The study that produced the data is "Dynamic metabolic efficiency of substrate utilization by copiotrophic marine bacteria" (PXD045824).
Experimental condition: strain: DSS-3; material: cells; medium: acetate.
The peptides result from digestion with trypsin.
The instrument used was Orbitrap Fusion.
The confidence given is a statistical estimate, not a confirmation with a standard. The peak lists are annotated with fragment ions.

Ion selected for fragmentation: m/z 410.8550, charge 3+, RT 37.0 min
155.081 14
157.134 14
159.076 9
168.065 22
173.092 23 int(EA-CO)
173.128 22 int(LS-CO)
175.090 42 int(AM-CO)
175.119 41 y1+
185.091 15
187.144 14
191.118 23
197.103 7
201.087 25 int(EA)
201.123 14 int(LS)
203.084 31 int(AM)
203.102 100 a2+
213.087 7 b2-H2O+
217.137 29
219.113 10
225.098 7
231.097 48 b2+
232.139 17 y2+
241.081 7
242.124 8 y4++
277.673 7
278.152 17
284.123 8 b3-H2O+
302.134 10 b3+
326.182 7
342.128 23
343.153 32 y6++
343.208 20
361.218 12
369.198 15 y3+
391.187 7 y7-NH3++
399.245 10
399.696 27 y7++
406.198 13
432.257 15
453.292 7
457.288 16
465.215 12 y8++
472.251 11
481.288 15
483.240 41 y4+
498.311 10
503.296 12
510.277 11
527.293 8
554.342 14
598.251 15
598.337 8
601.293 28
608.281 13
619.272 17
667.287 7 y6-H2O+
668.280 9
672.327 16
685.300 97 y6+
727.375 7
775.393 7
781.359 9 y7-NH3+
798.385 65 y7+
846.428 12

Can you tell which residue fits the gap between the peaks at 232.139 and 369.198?
The gap amounts to 137.059; the matching residue is histidine (H) at residue mass 137.059.

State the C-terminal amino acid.
Arginine, R.

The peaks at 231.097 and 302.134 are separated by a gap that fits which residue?
The difference is 71.037, which corresponds to alanine (A), residue mass 71.037.

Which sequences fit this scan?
{"TEAMLSDNHGR": 0.99}

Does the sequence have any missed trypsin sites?
Missed cleavages: none.